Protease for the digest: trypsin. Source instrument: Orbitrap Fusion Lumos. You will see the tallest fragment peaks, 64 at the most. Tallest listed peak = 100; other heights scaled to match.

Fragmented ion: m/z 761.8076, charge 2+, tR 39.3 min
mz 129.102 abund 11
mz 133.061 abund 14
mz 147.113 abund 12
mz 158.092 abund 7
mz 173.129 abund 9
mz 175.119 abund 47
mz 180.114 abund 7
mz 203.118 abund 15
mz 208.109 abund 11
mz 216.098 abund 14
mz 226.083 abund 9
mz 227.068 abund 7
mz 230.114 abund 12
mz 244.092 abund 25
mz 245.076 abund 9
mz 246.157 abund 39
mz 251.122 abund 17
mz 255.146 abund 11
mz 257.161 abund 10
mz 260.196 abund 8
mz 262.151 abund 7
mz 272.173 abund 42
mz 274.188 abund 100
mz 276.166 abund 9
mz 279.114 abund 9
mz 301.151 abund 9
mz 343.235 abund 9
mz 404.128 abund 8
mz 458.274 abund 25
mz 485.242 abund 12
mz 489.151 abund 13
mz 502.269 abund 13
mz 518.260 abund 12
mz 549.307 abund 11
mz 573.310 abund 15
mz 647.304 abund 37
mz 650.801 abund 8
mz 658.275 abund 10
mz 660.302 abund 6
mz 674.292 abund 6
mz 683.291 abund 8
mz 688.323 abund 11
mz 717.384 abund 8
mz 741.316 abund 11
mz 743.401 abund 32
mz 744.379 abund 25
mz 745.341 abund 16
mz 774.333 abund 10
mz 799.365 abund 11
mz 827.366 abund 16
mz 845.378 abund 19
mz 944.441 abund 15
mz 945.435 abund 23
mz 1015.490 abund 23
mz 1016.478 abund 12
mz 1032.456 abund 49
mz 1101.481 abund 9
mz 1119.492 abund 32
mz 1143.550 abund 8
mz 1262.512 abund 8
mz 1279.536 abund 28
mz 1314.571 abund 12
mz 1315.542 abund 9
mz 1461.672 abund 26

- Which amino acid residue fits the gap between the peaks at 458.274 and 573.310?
  Peak-to-peak difference 115.036; matches aspartate (D), residue mass 115.027.

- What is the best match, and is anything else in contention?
  DQC[+57.0215]SSEQDDSVPR
ID confidence: very strong

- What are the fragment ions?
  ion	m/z
y1	175.119
y2	272.173
y4	458.274
y5	573.310
y6	688.323
y8	945.435
y9	1032.456
y10	1119.492
y11	1279.536
b2	244.092
b3	404.128
y1-NH3	158.092
y2-NH3	255.146
y7-NH3	799.365
y10-H2O	1101.481
y11-NH3	1262.512
b2-H2O	226.083
b2-NH3	227.068
a2	216.098

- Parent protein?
  Glyceraldehyde 3-phosphate dehydrogenase NAD(P) binding domain-containing protein (g.25440, A0A1B6EKT3, Cuerna arida), residues 109 to 121.